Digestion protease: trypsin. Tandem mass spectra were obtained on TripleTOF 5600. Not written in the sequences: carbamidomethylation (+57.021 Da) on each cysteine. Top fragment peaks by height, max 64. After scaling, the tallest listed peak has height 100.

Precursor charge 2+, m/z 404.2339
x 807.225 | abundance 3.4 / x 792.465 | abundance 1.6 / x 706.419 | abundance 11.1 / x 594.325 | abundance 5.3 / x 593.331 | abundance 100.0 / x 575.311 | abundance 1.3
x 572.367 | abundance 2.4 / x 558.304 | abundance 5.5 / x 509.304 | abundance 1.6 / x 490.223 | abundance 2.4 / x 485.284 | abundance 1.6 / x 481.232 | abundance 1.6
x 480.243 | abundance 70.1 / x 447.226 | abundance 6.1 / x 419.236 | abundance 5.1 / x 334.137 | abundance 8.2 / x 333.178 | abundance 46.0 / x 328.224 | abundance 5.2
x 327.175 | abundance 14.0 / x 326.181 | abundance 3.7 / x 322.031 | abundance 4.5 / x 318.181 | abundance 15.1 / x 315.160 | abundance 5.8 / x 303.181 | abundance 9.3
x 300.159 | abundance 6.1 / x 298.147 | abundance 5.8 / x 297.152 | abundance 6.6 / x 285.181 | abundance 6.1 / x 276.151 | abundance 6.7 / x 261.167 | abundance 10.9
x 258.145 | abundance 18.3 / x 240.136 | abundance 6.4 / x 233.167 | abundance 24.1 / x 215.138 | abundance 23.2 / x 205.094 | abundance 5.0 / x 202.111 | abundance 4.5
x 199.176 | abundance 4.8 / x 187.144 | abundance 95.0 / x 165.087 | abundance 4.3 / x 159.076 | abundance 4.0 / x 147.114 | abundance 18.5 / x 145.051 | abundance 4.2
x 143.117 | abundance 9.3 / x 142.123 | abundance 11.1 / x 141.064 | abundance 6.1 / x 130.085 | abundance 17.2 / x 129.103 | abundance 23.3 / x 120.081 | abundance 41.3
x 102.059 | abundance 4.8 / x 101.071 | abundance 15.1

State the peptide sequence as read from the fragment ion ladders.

For the precursor at m/z 404.2339 in charge state 2+, the neutral mass is 806.453 Da.

y ladder from the C-terminus, baseline water + proton = 19.018:
y1 147.114: +128.096 = K
y2 276.151: +129.037 = E
y3 333.178: +57.027 = G
y4 480.243: +147.065 = F
y5 593.331: +113.088 = L/I
y6 706.419: +113.088 = L/I
Between the last y ion and the whole peptide (MH+): 101.04 = T

Stepping through the b ions from the N-terminus, beginning from a proton (1.007):
b2 215.138: +214.131 = a gap, perhaps L/I + T
b3 328.224: +113.086 = L/I

Peptide match TLLFGEK; calc. mass 806.454 Da. The masses do not tell L from I, so that choice is not read from the ladders.

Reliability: secure, 99%
Matched peaks: 120.081 [imm. F] | 129.103 [y1-18] | 130.085 [y1-17] | 147.114 [y1] | 187.144 [a2] | 215.138 [b2] | 258.145 [y2-18] | 276.151 [y2] | 318.181 [internal-LFG] | 328.224 [b3] | 333.178 [y3] | 447.226 [internal-LFGE] | 480.243 [y4] | 575.311 [y5-18] | 593.331 [y5] | 706.419 [y6]